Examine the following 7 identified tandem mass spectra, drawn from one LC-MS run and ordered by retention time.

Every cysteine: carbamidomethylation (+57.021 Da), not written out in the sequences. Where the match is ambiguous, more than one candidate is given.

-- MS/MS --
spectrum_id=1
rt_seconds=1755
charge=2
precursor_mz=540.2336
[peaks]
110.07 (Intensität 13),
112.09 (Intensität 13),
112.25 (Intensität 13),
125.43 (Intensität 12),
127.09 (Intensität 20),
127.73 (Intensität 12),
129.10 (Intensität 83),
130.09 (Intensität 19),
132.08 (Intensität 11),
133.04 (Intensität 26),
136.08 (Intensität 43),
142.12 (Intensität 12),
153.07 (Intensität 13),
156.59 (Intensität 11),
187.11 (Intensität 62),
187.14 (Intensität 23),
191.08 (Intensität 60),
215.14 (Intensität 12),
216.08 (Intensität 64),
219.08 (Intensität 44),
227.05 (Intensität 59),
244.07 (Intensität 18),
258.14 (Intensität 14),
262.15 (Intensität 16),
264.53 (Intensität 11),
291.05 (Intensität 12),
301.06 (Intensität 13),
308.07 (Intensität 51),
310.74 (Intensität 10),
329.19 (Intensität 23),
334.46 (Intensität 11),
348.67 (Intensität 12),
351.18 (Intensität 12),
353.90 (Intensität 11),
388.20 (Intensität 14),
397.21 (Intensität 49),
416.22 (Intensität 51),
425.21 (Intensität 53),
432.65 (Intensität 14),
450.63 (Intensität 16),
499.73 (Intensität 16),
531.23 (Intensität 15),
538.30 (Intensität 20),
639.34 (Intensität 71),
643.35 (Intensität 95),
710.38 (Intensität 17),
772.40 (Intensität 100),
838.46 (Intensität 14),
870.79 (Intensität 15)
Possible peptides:
* CM[Oxidation]EGGLSGPR	strong
Annotated peaks: Imm-R-NH3 (112.09) | a1 (133.04) | b2-CH4SO (244.07) | internal-GLS (258.14) | b2 (308.07) | y3 (329.19) | y4 (416.22) | parent-H2O++ (531.23) | y7 (643.35) | y8 (772.40)

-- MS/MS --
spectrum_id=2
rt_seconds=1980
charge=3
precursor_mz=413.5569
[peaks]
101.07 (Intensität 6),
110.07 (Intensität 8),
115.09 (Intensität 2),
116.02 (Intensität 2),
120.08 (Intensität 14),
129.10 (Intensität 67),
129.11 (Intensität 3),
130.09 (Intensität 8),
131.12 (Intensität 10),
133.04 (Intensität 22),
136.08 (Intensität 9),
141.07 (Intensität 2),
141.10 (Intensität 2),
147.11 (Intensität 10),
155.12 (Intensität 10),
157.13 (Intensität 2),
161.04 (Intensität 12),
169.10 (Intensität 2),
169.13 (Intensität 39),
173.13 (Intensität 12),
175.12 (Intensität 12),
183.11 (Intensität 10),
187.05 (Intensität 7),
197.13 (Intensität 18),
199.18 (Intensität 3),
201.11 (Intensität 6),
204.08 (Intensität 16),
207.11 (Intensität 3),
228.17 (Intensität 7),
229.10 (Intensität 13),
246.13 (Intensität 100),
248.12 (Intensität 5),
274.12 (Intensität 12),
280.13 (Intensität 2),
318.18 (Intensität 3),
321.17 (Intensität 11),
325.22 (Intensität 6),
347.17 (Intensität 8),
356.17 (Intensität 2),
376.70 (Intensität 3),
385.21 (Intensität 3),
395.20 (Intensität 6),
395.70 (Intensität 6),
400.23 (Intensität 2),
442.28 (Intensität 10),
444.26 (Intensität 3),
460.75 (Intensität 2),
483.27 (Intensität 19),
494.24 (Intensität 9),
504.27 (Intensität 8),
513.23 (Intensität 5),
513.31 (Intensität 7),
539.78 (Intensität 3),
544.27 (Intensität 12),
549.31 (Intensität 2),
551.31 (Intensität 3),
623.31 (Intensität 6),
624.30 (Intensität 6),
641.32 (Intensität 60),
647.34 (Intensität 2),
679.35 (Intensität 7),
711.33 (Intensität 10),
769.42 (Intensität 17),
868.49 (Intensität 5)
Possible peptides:
* CLPVKPPENGK	very strong
Annotated peaks: y1-H2O (129.10) | y1-NH3 (130.09) | a1 (133.04) | y1 (147.11) | internal-PV-CO (169.13) | internal-PV (197.13) | internal-VK (228.17) | a2 (246.13) | b2 (274.12) | y3 (318.18) | y6++ (321.17) | internal-PVK (325.22) | y7-NH3++ (376.70) | y7++ (385.21) | y9++ (483.27) | y5 (544.27) | y6-H2O (623.31) | y6-NH3 (624.30) | y6 (641.32) | y7 (769.42) | y8 (868.49)

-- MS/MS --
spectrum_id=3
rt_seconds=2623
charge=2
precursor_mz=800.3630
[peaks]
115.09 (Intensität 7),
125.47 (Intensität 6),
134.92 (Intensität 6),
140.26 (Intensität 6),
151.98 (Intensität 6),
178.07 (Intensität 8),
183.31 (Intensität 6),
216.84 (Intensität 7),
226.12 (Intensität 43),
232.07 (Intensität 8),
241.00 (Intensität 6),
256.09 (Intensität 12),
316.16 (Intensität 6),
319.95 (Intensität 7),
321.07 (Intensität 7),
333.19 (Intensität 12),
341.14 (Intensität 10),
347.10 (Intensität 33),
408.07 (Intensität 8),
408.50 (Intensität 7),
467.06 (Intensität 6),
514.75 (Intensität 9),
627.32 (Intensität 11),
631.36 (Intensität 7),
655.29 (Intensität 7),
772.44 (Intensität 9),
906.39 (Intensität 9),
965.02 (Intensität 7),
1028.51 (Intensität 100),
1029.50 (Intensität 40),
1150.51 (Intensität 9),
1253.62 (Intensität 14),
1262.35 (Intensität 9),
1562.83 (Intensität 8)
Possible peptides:
* ACDPQPNGENAISAR	strong
Annotated peaks: internal-PQ (226.12) | b2 (232.07) | y3-NH3 (316.16) | y3 (333.19) | internal-DPQ (341.14) | b3 (347.10) | y10++ (514.75) | y12++ (627.32) | y6 (631.36) | y10 (1028.51) | y12 (1253.62)

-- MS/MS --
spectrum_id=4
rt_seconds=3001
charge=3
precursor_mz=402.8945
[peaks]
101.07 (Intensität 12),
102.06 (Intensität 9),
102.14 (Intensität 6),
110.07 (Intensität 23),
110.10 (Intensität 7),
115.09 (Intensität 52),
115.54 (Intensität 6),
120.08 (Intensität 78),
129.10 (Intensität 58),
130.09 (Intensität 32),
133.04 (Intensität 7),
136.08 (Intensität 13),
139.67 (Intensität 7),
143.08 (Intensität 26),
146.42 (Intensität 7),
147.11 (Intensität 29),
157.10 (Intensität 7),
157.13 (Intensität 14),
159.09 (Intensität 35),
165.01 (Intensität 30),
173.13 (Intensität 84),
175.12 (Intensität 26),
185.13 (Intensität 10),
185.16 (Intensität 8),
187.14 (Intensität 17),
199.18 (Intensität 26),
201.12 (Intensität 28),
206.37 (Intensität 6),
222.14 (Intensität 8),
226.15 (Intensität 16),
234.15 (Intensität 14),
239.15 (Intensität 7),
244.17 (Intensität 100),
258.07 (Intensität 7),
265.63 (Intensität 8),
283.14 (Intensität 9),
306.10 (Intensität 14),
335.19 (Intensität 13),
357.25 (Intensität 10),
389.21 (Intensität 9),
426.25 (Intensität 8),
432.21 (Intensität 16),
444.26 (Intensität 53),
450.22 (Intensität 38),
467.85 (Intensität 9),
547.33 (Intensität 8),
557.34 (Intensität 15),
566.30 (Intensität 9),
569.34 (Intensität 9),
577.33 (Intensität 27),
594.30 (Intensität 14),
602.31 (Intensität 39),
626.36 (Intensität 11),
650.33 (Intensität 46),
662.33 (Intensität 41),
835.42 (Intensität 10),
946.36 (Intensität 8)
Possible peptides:
* SRVTISIDTSK	very strong
Annotated peaks: y1-H2O (129.10) | y1-NH3 (130.09) | y1 (147.11) | y2 (234.15) | y3 (335.19) | b4-H2O (426.25) | y4-H2O (432.21) | b4 (444.26) | y4 (450.22) | b5 (557.34) | b6-H2O (626.36) | y6 (650.33)

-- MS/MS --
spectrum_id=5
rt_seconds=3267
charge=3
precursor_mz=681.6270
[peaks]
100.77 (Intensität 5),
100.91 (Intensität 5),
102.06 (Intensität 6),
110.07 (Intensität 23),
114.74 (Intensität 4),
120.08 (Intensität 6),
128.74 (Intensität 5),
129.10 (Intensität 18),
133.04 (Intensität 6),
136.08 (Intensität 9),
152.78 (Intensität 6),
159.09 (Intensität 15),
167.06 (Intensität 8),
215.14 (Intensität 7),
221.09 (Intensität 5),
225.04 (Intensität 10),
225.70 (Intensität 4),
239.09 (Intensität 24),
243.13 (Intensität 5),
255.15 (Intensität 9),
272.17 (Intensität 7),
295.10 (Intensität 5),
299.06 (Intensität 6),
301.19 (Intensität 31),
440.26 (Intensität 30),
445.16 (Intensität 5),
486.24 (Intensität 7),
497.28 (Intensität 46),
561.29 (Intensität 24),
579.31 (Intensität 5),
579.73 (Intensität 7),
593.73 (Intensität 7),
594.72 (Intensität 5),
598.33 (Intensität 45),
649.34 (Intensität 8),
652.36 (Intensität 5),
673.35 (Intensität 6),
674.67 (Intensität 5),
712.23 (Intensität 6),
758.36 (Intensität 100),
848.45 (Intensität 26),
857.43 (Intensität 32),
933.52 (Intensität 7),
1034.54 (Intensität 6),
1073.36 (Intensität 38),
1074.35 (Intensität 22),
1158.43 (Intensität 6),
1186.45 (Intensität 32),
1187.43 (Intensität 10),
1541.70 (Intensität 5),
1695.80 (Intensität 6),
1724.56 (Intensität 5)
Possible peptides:
* SNCDHSEDAGLVCTGPAPR	strong
Annotated peaks: Imm-E (102.06) | Imm-H (110.07) | Imm-C(cam) (133.04) | y2-NH3 (255.15) | y2 (272.17) | y4 (440.26) | y5 (497.28) | b11++ (593.73) | y6 (598.33) | y7 (758.36) | y8 (857.43) | b10 (1073.36)

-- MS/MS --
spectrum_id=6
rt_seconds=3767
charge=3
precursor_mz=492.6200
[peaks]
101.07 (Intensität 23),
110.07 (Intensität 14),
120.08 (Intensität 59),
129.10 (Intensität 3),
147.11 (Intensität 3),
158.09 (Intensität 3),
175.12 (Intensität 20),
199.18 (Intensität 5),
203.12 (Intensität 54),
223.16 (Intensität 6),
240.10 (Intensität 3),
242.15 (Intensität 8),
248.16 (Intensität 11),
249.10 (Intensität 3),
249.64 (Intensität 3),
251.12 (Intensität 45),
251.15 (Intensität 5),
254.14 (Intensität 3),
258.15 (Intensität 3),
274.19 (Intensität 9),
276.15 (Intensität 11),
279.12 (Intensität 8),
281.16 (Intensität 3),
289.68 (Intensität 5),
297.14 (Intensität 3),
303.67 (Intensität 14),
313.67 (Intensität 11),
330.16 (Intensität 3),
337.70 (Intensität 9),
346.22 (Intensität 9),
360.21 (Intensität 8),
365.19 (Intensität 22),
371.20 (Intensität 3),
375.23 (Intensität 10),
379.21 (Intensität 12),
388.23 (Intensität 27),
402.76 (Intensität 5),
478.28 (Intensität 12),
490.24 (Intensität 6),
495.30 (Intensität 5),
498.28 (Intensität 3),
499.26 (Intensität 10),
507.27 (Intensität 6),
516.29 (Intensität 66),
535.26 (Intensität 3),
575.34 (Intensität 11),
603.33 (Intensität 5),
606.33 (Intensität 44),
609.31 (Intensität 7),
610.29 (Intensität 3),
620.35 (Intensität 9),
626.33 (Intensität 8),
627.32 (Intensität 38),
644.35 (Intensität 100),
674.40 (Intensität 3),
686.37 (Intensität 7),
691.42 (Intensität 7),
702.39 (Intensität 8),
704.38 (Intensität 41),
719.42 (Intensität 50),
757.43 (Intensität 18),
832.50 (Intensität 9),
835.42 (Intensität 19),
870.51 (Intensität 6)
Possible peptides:
* VQHIQLLQQNVR	very strong
Annotated peaks: Imm-Q (101.07) | Imm-H (110.07) | y1-NH3 (158.09) | y1 (175.12) | internal-HI-CO (223.16) | internal-IQ (242.15) | internal-HI (251.15) | y2 (274.19) | b5++ (303.67) | b6++ (360.21) | b3 (365.19) | y3-NH3 (371.20) | internal-QHI (379.21) | y3 (388.23) | b4 (478.28) | y4-H2O (498.28) | y4-NH3 (499.26) | internal-QHIQ (507.27) | y4 (516.29) | b5 (606.33) | y5-NH3 (627.32) | y5 (644.35) | a6 (691.42) | b6-NH3 (702.39) | b6 (719.42) | y6 (757.43) | b7 (832.50) | y7 (870.51)
Likely interfering peptide: FMETVVEK (2+, m/z 491.75): y1 (147.11) | y2 (276.15) | b2 (279.12) | y3 (375.23) | y5 (575.34) | y6 (704.38) | y7 (835.42)

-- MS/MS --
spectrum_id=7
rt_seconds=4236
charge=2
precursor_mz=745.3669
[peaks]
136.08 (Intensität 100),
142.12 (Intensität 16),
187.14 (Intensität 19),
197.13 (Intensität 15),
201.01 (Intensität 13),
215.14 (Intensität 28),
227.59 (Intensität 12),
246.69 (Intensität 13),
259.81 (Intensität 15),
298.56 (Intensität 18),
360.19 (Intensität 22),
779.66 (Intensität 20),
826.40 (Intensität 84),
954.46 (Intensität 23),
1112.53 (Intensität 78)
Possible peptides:
* ITYGTQGSSGYSLR	strong
Annotated peaks: Imm-Y (136.08) | a2 (187.14) | b2-H2O (197.13) | b2 (215.14) | b3-H2O (360.19) | y8 (826.40) | y9 (954.46) | y11 (1112.53)

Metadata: Species of origin: Macaca mulatta. Sample details: material: cerebrospinal fluid. The proteins had been digested by trypsin. The mass spectrometer used was Q Exactive, with HCD as the fragmentation method.